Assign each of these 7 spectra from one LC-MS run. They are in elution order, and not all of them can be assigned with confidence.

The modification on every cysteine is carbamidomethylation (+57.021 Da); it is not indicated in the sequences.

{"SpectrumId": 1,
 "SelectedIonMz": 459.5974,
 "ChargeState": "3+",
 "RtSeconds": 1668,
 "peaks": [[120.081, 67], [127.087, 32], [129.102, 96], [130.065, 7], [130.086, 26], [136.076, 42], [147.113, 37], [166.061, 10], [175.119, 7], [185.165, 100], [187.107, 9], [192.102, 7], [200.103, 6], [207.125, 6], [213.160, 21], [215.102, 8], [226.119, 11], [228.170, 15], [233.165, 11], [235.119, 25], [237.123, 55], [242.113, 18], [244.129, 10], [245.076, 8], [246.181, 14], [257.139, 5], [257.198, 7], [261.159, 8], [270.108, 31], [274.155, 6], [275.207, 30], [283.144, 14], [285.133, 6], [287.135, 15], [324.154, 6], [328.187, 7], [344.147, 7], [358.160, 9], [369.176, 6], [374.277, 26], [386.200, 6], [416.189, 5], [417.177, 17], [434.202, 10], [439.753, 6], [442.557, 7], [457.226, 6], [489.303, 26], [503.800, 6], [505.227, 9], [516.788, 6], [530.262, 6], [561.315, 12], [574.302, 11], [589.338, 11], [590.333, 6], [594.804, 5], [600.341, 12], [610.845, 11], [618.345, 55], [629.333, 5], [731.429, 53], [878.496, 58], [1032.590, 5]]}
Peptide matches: {"(carb)-LVDKFLEDVKK": "fairly high, 90%"}
Order not shown by the fragments: none
Fragment annotation:
imm(F): 120.081
a1: 129.102
y1-NH3: 130.086
y1: 147.113
int. VD-CO: 187.107
int. VD: 215.102
a2: 228.170
int. FL-CO: 233.165
int. DK: 244.129
int. ED: 245.076
y2-H2O: 257.198
int. FL: 261.159
y2: 275.207
int. EDV: 344.147
int. LED: 358.160
y3: 374.277
y7^2: 439.753
int. LEDV: 457.226
y4: 489.303
y8^2: 503.800
int. FLED: 505.227
y9^2: 561.315
y5-H2O: 600.341
y10^2: 610.845
y5: 618.345
b5-NH3: 629.333
y6: 731.429
y7: 878.496

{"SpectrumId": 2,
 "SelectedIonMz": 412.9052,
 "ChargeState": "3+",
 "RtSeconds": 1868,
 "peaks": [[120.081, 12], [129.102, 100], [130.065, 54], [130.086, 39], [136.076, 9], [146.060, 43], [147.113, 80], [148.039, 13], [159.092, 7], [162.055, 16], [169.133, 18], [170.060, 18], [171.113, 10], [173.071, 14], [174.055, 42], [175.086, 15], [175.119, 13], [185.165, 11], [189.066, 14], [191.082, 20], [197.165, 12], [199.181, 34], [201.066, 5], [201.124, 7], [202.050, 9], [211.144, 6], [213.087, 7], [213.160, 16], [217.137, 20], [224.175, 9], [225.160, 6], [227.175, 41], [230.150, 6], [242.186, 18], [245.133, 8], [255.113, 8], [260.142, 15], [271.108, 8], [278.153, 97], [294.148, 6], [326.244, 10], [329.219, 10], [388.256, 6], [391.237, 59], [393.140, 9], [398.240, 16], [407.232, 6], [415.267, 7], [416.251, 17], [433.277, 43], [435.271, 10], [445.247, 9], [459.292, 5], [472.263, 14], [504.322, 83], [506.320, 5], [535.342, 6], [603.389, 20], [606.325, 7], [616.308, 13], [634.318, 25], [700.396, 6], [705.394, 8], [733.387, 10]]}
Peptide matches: {"KLSSW(diox)VLLMK": "fairly high, 90%"}
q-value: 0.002
Order not shown by the fragments: K1-L2
Fragment annotation:
y1-H2O: 129.102
y1-NH3: 130.086
y1: 147.113
imm(W): 159.092
b2-H2O: 224.175
b2-NH3: 225.160
b2: 242.186
y2-H2O: 260.142
y2: 278.153
int. VLL: 326.244
b3: 329.219
a4: 388.256
y3: 391.237
int. SSW(diox): 393.140
b4-H2O: 398.240
precursor-NH3^3: 407.232
b4: 416.251
y4: 504.322
y5: 603.389
a5: 606.325
b5-H2O: 616.308
b5: 634.318
a6: 705.394
b6: 733.387

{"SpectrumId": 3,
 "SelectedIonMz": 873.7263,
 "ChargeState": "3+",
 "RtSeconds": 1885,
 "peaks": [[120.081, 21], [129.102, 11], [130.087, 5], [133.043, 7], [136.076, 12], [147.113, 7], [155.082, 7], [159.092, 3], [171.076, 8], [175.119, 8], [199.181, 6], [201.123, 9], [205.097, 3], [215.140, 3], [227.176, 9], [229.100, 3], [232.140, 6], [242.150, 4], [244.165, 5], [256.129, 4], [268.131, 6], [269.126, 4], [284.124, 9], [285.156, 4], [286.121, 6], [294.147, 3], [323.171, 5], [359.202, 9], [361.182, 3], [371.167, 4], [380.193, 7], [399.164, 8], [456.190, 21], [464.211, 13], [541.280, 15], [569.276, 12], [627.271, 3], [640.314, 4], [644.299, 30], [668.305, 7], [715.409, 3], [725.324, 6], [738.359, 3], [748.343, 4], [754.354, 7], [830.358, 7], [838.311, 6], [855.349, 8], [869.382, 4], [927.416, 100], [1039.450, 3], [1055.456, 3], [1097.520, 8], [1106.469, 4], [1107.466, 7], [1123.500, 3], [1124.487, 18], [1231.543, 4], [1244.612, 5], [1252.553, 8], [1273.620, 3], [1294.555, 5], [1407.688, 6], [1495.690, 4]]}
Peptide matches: {"NGPMGPPGM(diox)PGVP(ox)GPMGIPGEPGEEGR": "very low, 25%", "NGPMGPPGM(diox)PGVPGPM(ox)GIPGEPGEEGR": "very low, 5%", "NGPM(diox)GPPGMPGVPGPM(ox)GIPGEPGEEGR": "very low, 5%", "another sequence or form": "medium, 65%"}
Localization is not certain.
Fragment annotation (best match):
int. GP: 155.082
int. P(ox)G: 171.076
y1: 175.119
int. PM: 229.100
y2: 232.140
int. P(ox)GP: 268.131
b3: 269.126
int. PGE: 284.124
int. GPM: 286.121
y3: 361.182
int. P(ox)GPMG: 456.190
y9^2: 464.211
int. P(ox)GPMGI: 569.276
y6-NH3: 627.271
y6: 644.299
y15^2: 748.343
y8: 830.358
y9: 927.416
y11: 1097.520
b12-H2O: 1106.469
b12-NH3: 1107.466
b12: 1124.487
b14: 1294.555
y15: 1495.690

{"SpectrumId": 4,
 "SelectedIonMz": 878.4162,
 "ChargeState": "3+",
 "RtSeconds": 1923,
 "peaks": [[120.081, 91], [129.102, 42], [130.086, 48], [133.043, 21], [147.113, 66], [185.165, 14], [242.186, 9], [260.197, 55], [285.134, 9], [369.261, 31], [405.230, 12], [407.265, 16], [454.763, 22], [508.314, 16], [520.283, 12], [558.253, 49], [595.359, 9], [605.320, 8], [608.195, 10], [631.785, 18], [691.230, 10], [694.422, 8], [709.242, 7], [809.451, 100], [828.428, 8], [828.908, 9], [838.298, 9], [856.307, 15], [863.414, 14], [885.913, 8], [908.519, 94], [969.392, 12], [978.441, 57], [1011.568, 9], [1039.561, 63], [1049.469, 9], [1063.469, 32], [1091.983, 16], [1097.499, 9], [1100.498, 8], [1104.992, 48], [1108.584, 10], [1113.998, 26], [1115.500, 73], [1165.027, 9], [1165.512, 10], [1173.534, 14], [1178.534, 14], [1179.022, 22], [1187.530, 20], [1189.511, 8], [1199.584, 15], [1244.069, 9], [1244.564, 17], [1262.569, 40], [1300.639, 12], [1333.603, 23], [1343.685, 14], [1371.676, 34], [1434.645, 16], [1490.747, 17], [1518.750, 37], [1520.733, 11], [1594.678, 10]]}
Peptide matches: {"LVRPEVDVMCTAFHDN(-nh3)EETFLK": "medium, 70%", "another sequence or form": "very low, 30%"}
Fragment annotation:
imm(F): 120.081
y1-H2O: 129.102
y1-NH3: 130.086
imm(C(cam)): 133.043
y1: 147.113
a2: 185.165
y2-H2O: 242.186
y2: 260.197
int. FH: 285.134
b3: 369.261
b7^2: 405.230
y3: 407.265
b8^2: 454.763
y4: 508.314
b9^2: 520.283
y9^2: 558.253
b5: 595.359
y10^2: 631.785
b6: 694.422
b7: 809.451
y7: 863.414
b15^2: 885.913
b8: 908.519
y8: 978.441
a9: 1011.568
b9: 1039.561
b18^2: 1063.469
b19-H2O^2: 1104.992
b19^2: 1113.998
y9: 1115.500
b20-NH3^2: 1179.022
b20^2: 1187.530
b10: 1199.584
b21^2: 1244.069
y10-H2O: 1244.564
y10: 1262.569
b11: 1300.639
y11: 1333.603
a12: 1343.685
b12: 1371.676
y12: 1434.645
a13: 1490.747
b13: 1518.750
y13: 1594.678

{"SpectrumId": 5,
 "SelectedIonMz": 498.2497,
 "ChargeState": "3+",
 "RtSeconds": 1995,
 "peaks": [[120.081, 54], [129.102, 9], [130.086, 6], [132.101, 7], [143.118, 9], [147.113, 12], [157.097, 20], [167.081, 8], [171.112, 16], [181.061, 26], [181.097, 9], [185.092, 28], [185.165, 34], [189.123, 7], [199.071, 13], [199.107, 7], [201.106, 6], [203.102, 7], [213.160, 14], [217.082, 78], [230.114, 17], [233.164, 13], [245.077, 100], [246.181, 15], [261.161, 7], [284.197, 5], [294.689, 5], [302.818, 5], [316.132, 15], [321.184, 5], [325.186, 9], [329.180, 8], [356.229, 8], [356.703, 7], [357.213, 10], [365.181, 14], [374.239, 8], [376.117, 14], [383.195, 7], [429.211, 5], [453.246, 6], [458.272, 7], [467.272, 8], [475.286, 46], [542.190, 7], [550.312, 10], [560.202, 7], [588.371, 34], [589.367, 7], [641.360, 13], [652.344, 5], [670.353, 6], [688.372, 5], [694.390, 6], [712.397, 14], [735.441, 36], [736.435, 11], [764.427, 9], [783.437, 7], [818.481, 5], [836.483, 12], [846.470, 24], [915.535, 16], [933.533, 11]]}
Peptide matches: {"DEMPSPTFLTQVK": "high, 99%"}
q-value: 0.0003
Order not shown by the fragments: D1-E2, P4-S5
Fragment annotation:
imm(F): 120.081
y1-H2O: 129.102
y1-NH3: 130.086
y1: 147.113
int. PS-CO: 157.097
int. PS-H2O: 167.081
int. PT-CO: 171.112
int. PT-H2O: 181.097
int. PS: 185.092
int. PT: 199.107
a2: 217.082
int. TQ: 230.114
int. FL-CO: 233.164
b2: 245.077
y2: 246.181
int. FL: 261.161
y5^2: 294.689
int. MPS: 316.132
int. TQV: 329.180
y3-H2O: 356.229
y3-NH3: 357.213
y3: 374.239
b3: 376.117
y8-H2O^2: 458.272
y8^2: 467.272
y4: 475.286
b5-H2O: 542.190
y10-H2O^2: 550.312
b5: 560.202
y5: 588.371
y6: 735.441
y7-H2O: 818.481
y7: 836.483
y8-H2O: 915.535
y8: 933.533

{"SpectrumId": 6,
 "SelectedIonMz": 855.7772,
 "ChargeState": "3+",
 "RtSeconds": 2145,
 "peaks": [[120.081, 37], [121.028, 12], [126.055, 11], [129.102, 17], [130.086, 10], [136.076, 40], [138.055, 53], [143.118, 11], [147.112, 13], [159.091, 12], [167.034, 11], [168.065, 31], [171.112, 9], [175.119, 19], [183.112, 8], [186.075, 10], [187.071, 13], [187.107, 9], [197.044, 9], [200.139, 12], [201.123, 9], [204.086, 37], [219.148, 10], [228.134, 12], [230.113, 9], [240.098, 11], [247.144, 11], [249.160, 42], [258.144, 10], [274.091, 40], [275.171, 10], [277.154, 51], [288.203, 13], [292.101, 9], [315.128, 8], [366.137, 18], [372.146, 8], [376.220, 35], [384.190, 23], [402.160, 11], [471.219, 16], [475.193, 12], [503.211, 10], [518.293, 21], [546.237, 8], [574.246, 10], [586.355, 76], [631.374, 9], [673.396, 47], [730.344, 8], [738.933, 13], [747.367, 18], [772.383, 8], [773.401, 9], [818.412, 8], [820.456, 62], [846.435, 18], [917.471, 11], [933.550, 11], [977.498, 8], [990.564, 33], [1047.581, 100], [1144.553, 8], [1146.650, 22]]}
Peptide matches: {"LYVN(deam)GAQVATSGEQVGGIFSPLTQK": "fairly high, 90%"}
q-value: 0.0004
Order not shown by the fragments: L1-Y2, N4-Q7, T10-Q14, G17-I18, F19-S20, P21-T23
Fragment annotation:
imm(F): 120.081
y1-H2O: 129.102
y1-NH3: 130.086
imm(Y): 136.076
int. VA-CO: 143.118
y1: 147.112
int. VA: 171.112
int. GE: 187.071
int. QV-CO: 200.139
int. QV: 228.134
int. TQ: 230.113
a2: 249.160
y2-NH3: 258.144
y2: 275.171
b2: 277.154
int. GEQ: 315.128
b3: 376.220
int. SGEQ: 402.160
y5: 586.355
b7-NH3: 730.344
b7: 747.367
y7: 820.456
b8: 846.435
b9: 917.471
y9: 990.564
y10: 1047.581
b12-H2O: 1144.553
y11: 1146.650

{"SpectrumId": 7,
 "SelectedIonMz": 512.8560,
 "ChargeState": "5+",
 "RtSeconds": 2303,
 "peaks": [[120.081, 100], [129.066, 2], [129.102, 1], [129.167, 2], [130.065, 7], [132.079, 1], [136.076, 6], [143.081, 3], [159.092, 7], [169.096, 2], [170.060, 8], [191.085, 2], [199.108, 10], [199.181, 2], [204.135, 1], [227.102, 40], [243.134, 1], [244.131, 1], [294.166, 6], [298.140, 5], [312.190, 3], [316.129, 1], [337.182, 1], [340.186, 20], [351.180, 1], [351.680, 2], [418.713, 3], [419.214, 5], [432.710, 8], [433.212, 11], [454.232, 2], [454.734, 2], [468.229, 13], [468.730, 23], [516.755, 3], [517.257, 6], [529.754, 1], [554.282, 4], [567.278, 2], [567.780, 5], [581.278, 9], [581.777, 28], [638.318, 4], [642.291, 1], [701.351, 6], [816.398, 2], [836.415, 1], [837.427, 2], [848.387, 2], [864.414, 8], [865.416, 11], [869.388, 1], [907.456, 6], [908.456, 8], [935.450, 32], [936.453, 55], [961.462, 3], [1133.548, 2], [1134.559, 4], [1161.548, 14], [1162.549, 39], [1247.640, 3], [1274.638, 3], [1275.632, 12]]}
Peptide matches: no peptide assigned

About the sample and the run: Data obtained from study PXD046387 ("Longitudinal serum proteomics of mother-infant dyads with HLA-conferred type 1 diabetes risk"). Sample: Homo sapiens. Experimental condition: material: serum; clinical group: HLA-conferred type 1 diabetes risk; time: time of delivery. The digesting enzyme was trypsin. Instrument: Q Exactive HF; fragmentation: HCD.